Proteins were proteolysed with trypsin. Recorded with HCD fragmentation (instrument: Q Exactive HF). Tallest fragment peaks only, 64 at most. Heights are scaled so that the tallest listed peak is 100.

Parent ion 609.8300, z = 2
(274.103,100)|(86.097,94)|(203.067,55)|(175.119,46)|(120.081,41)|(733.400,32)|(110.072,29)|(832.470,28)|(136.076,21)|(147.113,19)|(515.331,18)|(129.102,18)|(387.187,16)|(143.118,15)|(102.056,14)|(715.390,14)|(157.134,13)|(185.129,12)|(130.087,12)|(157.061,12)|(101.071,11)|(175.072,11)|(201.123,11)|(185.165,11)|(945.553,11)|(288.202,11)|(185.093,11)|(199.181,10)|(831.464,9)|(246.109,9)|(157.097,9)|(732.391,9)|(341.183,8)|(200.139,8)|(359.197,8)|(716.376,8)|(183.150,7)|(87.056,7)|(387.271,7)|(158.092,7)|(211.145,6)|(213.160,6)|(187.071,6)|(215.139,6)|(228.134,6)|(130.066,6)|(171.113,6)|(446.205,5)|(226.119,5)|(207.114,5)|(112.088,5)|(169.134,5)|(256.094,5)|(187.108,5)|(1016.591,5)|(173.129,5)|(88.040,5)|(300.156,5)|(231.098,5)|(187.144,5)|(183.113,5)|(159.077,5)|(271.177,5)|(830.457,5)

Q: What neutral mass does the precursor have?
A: 1217.645 Da, obtained as 2 × (m/z − 1.00728).

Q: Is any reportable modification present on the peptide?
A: Yes, it bears dioxidation on W6.

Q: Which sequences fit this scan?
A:
* SDALVW[+31.9898]QVIR [90%]

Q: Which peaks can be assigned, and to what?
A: 86.097 immonium L/I; 88.040 immonium D; 101.071 immonium Q; 112.088 immonium R-NH3; 157.134 AL-CO internal; 158.092 y1-NH3; 159.077 DA-CO internal; 175.072 a2; 175.119 y1; 185.129 AL internal; 185.165 LV-CO internal; 187.071 DA internal; 200.139 QV-CO internal; 203.067 b2; 213.160 LV internal; 228.134 QV internal; 246.109 a3; 256.094 b3-H2O; 271.177 y2-NH3; 274.103 b3; 288.202 y2; 300.156 DAL internal; 387.187 b4; 387.271 y3; 446.205 VW[+31.9898]Q internal; 515.331 y4; 716.376 y5-NH3; 733.400 y5; 832.470 y6; 945.553 y7; 1016.591 y8

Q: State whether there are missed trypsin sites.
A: No, none.

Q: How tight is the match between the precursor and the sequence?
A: We calculate m/z 609.8275, so the error is +4.1 ppm.